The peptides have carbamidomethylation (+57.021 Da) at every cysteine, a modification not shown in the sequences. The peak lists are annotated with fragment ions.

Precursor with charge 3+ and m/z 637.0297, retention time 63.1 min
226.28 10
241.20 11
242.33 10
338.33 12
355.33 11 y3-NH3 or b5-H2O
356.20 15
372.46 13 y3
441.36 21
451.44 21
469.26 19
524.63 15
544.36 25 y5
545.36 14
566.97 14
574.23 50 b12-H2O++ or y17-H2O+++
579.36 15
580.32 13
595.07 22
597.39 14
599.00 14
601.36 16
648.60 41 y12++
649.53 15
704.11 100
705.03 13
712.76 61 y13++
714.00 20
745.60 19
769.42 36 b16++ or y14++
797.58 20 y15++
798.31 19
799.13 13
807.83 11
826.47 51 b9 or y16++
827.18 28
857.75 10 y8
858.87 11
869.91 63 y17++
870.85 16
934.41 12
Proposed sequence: GNSGGIQPDLLISLTAPKK
Probability correct: 99%
Modified residues: none
Calculated mass: 1908.0680 Da
Precursor mass error: -0.4 ppm
Intensity explained: 42%
Bond coverage: 7 of 18
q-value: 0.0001

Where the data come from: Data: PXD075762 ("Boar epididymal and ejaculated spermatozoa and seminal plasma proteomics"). The analysed material came from Sus scrofa domesticus. The protease here was trypsin. The measurements used LTQ Orbitrap Velos as the mass spectrometer and CID for fragmentation. Expect fragment mass errors of up to 0.5 m/z.